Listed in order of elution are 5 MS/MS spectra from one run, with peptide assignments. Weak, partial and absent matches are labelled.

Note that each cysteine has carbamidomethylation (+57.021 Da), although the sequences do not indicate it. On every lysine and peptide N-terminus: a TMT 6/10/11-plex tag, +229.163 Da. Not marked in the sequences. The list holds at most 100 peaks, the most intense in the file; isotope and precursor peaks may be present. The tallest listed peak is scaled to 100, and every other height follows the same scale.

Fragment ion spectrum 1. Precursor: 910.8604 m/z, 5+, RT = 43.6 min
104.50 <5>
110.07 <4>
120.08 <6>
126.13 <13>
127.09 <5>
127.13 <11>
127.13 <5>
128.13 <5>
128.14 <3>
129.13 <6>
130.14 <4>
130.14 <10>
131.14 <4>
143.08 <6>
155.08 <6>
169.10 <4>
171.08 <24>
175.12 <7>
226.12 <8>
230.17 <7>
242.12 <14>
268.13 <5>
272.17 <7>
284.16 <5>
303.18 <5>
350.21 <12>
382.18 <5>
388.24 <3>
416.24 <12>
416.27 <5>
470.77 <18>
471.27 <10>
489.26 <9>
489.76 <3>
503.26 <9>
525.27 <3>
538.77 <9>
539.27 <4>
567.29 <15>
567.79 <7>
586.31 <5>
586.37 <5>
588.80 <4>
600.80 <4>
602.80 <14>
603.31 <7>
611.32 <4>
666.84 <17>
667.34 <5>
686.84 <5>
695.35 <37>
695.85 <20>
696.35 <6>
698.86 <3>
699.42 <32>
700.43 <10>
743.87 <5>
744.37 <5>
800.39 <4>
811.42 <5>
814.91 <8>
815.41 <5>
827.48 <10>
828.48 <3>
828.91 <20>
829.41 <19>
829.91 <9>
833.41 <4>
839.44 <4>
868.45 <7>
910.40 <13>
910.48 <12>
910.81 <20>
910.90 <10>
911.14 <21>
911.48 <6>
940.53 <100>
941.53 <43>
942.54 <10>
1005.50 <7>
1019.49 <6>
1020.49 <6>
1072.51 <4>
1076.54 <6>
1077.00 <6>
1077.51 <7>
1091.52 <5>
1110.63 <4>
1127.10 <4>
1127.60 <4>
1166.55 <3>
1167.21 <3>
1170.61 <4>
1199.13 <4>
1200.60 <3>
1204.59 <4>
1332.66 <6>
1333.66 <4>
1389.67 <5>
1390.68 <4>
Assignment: no reliable match

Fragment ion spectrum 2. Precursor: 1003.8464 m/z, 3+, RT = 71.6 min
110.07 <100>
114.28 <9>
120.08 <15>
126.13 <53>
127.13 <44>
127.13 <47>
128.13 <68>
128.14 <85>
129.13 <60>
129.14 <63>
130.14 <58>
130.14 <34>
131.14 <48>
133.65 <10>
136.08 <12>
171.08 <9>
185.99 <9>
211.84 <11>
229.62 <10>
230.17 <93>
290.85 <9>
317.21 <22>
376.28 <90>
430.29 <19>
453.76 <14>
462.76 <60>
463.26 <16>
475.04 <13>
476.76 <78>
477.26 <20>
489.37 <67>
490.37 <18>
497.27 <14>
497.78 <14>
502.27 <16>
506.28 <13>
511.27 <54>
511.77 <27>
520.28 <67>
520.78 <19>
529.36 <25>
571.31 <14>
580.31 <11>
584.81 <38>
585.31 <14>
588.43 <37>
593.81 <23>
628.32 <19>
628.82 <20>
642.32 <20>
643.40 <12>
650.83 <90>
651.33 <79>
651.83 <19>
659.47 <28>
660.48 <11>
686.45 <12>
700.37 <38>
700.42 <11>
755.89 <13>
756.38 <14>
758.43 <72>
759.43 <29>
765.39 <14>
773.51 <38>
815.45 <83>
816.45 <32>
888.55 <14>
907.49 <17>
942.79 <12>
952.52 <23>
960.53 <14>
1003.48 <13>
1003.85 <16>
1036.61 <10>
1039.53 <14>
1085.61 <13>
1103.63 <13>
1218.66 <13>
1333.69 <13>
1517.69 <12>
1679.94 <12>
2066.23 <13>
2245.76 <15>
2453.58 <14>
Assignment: none found

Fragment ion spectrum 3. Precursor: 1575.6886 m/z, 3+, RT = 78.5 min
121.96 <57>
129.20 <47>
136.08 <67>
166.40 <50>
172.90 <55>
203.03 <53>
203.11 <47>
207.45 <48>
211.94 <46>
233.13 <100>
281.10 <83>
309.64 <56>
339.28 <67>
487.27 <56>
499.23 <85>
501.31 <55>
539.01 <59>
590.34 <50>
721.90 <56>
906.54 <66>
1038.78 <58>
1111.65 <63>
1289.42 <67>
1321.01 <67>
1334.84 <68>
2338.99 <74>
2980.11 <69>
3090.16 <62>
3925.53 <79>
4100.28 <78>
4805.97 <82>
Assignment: unknown

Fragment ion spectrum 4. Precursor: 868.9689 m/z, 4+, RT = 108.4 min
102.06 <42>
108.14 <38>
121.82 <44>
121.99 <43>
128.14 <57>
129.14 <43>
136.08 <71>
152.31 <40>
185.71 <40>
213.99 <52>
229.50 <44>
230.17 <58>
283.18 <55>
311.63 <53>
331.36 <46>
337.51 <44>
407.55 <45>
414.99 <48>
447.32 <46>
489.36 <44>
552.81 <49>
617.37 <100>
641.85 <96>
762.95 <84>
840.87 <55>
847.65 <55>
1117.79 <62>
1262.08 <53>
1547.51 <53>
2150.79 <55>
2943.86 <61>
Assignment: unknown

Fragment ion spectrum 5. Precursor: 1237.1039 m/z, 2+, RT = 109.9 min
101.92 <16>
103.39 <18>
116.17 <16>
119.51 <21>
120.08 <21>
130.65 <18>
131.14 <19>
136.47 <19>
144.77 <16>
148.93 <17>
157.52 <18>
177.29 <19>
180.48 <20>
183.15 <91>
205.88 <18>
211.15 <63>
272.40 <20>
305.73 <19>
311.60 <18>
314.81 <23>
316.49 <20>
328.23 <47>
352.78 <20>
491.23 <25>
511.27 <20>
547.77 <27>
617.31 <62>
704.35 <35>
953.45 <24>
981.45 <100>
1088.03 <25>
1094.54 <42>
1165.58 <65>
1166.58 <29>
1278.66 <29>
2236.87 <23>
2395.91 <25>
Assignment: GGTGDSYNLAIESACTFGDPIV [0.90]
Annotation: 328.23 -> y3, 617.31 -> b5, 704.35 -> b6, 981.45 -> b8, 1094.54 -> b9, 1165.58 -> b10, 1278.66 -> b11, 953.45 -> a8, 120.08 -> immonium F, 131.14 -> reporter, 1166.58 -> b10 isotope

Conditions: Recorded for this sample: organism: Mus musculus; material: skin; treatment: vehicle (propylene glycol, ethanol, water); time: 1 week; fraction: 4. Peptides were generated by digestion with trypsin. Spectra from Q Exactive, fragmentation method HCD.